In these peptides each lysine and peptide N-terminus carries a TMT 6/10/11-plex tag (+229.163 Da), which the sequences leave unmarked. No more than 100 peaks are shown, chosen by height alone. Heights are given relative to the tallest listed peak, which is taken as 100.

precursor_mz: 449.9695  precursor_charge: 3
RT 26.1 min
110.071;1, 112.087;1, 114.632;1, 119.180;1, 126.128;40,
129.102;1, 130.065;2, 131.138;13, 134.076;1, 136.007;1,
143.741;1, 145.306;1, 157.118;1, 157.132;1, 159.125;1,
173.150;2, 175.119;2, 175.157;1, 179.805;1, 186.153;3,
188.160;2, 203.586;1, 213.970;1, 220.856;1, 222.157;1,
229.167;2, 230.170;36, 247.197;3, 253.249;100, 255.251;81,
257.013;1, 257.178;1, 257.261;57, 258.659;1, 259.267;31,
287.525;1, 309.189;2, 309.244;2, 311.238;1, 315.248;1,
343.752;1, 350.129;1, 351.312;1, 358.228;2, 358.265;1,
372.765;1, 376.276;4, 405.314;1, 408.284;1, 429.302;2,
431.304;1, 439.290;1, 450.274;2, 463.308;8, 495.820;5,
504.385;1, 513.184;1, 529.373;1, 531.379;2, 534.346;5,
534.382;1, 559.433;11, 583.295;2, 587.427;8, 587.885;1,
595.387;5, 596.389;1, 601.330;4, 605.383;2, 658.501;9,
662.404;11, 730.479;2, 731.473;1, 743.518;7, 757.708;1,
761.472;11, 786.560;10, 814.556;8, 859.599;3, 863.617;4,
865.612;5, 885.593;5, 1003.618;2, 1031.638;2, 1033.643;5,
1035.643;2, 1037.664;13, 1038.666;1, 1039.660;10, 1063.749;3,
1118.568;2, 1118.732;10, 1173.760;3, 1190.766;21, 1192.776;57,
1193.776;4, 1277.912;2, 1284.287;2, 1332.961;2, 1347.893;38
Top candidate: KVGAASK
Certainty: very likely, 90%
Lower-ranked matches: none found
Precursor error: +0.9 ppm; Bond coverage: 6 of 6; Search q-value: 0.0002; Source protein: Glucuronokinase 1 (KIW84_011353, A0A9D5BEQ0); Organism: Pisum sativum; Observed mass: 1346.887 Da; Order not shown by the fragments: none
Marked peaks: reporter ion at 126.13; reporter ion at 131.14; tag ion at 230.17; b(2)++ at 343.75; y(1)-H2O at 358.27; y(1) at 376.28; y(2) at 463.31; y(3) at 534.35; a(1) at 559.43; b(1) at 587.43; y(4) at 605.38; a(2) at 658.50; y(5) at 662.40; b(3) at 743.52; y(6) at 761.47; a(4) at 786.56; b(4) at 814.56; b(5) at 885.59; precursor at 1347.89

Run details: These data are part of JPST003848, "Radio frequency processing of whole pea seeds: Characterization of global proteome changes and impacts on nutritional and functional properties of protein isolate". The analysed material came from Lathyrus oleraceus subsp. oleraceus. Sample conditions: material: seed protein isolate. The sample was digested using trypsin. MS used: Q Exactive.